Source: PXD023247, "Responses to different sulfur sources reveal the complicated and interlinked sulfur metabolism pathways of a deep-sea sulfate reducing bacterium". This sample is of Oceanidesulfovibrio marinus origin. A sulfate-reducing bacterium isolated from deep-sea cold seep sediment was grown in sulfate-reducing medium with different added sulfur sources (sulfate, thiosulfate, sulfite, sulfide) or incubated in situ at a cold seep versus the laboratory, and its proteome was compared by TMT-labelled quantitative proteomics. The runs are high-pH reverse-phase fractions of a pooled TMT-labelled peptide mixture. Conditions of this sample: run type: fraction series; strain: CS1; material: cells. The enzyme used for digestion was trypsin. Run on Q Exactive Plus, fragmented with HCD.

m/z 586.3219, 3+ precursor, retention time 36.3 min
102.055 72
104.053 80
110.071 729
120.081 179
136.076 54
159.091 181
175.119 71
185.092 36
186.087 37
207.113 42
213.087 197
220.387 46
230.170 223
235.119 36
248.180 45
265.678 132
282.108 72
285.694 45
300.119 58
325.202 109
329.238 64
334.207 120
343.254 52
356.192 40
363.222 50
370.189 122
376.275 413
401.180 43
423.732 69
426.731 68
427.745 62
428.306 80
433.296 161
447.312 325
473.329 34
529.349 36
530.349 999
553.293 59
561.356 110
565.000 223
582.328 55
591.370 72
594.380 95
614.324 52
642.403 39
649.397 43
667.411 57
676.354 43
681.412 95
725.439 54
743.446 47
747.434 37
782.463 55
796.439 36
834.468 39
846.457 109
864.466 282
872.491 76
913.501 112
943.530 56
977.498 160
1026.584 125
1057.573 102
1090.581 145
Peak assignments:
mz,ion
376.275,y1
447.312,y2
864.466,b6
230.170,intact tag
120.081,F immonium
846.457,b6-H2O
594.380,y3
681.412,y4
428.306,b2
591.370,b3
282.108,int. PDS-H2O
329.238,b1
300.119,int. PDS
136.076,Y immonium
796.439,y5
Assignment: [TMT6plex]-VVYTGDPDSFAK[TMT6plex]
Confidence: firm
Molecular formula: C75[13C]8H127N15[15N]2O24; Calculated mass: 1755.9449 Da; Precursor mass error: -0.6 ppm; Intensity explained: 29%; Backbone bonds with an ion: 9 of 11; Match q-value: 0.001; Measured neutral mass: 1755.944 Da